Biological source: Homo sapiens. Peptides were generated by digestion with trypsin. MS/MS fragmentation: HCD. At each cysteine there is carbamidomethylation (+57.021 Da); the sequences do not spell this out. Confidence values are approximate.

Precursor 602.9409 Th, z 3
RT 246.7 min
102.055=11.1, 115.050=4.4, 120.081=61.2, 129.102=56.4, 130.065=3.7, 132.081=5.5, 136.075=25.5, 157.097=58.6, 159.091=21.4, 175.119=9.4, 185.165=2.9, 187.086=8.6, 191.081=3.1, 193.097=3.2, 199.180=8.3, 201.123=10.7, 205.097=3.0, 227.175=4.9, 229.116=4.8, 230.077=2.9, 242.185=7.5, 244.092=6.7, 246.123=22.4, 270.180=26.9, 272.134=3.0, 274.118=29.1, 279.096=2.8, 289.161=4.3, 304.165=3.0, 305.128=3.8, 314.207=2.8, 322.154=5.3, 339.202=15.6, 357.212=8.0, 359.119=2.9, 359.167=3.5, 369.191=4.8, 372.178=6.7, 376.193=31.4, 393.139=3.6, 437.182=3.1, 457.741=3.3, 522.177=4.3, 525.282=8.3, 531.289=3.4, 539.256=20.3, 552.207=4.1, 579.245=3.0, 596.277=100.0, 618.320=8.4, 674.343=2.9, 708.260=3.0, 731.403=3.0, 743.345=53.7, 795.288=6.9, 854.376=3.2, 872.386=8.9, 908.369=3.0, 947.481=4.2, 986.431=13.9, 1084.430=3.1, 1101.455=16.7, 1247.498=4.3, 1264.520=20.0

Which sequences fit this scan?
[+43.0058]-LISWYDNEFGYSNR (prob. 0.99)

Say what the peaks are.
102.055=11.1 imm E, 115.050=4.4 unknown, 120.081=61.2 imm F, 129.102=56.4 a1, 130.065=3.7 unknown, 132.081=5.5 unknown, 136.075=25.5 imm Y, 157.097=58.6 b1, 159.091=21.4 imm W, 175.119=9.4 y1, 185.165=2.9 unknown, 187.086=8.6 unknown, 191.081=3.1 unknown, 193.097=3.2 unknown, 199.180=8.3 unknown, 201.123=10.7 IS internal, 205.097=3.0 FG internal, 227.175=4.9 unknown, 229.116=4.8 unknown, 230.077=2.9 DN internal, 242.185=7.5 a2, 244.092=6.7 NE internal, 246.123=22.4 SW-CO internal, 270.180=26.9 b2, 272.134=3.0 y2-NH3, 274.118=29.1 SW internal, 279.096=2.8 YD internal, 289.161=4.3 y2, 304.165=3.0 unknown, 305.128=3.8 unknown, 314.207=2.8 unknown, 322.154=5.3 unknown, 339.202=15.6 b3-H2O, 357.212=8.0 b3, 359.119=2.9 DNE internal, 359.167=3.5 y3-NH3, 369.191=4.8 unknown, 372.178=6.7 y6++, 376.193=31.4 y3, 393.139=3.6 YDN internal, 437.182=3.1 SWY internal, 457.741=3.3 unknown, 522.177=4.3 unknown, 525.282=8.3 b4-H2O, 531.289=3.4 unknown, 539.256=20.3 y4, 552.207=4.1 SWYD internal, 579.245=3.0 y5-NH3, 596.277=100.0 y5, 618.320=8.4 unknown, 674.343=2.9 unknown, 708.260=3.0 unknown, 731.403=3.0 unknown, 743.345=53.7 y6, 795.288=6.9 unknown, 854.376=3.2 y7-H2O, 872.386=8.9 y7, 908.369=3.0 unknown, 947.481=4.2 unknown, 986.431=13.9 y8, 1084.430=3.1 y9-NH3, 1101.455=16.7 y9, 1247.498=4.3 y10-NH3, 1264.520=20.0 y10

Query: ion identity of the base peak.
Identity of m/z 596.277: y5 - the last 5 residues (GYSNR), charge 1+.

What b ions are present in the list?
b1, b2 and b3.

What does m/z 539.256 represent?
That peak, m/z 539.256, is y4: the last 4 residues (YSNR), charge 1+.

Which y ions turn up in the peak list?
y1, y2, y3, y4, y5, y6, y7, y8, y9 and y10.